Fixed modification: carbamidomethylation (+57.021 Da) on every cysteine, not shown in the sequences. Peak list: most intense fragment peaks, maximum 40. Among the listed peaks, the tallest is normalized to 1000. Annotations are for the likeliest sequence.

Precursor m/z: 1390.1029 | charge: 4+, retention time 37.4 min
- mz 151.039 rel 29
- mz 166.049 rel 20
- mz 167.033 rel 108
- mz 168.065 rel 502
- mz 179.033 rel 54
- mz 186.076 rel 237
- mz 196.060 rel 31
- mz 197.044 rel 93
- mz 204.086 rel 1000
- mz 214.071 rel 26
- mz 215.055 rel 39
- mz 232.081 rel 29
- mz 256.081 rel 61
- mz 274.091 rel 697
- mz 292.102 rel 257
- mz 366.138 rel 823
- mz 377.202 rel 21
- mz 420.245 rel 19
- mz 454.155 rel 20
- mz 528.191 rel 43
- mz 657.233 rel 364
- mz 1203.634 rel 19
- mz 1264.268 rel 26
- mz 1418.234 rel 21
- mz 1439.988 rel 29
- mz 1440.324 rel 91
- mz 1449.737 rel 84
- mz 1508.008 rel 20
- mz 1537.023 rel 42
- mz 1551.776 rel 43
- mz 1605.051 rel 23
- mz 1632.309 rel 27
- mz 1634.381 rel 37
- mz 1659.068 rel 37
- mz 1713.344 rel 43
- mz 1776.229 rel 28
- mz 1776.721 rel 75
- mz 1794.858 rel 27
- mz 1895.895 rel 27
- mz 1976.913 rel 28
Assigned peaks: none made
Best match: unknown
Measured neutral mass: 5556.382 Da

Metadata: Conditions of this sample: material: plasma. Proteolytic enzyme: trypsin. Peptides were fragmented with HCD.